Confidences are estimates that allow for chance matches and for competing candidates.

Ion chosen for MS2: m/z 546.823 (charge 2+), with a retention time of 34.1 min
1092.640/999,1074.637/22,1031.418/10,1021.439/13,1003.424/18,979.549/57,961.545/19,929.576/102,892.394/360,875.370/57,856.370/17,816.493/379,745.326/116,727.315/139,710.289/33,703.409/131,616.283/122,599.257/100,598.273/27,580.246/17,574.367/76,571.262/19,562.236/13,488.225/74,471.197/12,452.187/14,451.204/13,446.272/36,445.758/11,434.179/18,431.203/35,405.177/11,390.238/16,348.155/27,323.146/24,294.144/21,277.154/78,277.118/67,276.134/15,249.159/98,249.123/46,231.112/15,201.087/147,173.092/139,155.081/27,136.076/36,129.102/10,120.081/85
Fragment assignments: [(446.272, "y4"), (574.367, "y5 +K"), (703.409, "y6 +E"), (816.493, "y7 +L"), (929.576, "y8 +L"), (277.154, "b2 +YL"), (390.238, "b3 +L"), (445.758, "b7^2+"), (961.545, "b8 +A"), (249.159, "a2"), (1092.640, "precursor"), (136.076, "imm Y")]
Leading candidate: YLLEKSRAI, 0.99
Modified residues: none
Elemental formula: C50H85N13O14
Theoretical neutral mass: 1091.6339 Da
Bond coverage: 7 of 8
Likely interfering peptide: AEFEQGHQF/2 at m/z 546.74, with b2 201.087, y2 294.144, b3 348.155, y3 431.203, y4 488.225, y5 616.283, y6 745.326, y7 892.394, y8 1021.439

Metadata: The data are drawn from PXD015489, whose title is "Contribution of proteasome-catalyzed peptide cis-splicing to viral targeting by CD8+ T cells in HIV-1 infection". The material is from Homo sapiens. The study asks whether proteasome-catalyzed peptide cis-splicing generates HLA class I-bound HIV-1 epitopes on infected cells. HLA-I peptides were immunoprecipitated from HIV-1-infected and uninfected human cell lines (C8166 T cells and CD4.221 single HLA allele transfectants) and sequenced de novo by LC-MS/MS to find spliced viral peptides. Cells lysed, HLA-I complexes immunoprecipitated with W6/32, peptides acid-eluted, RP-HPLC fractionated (odd/even pools without beta2-microglobulin), label-free LC-MS/MS on Orbitrap Fusion Lumos with de novo sequencing. The peptides under study were measured in the absence of a protease digestion step. The mass spectrometer used for acquisition was Orbitrap Fusion Lumos.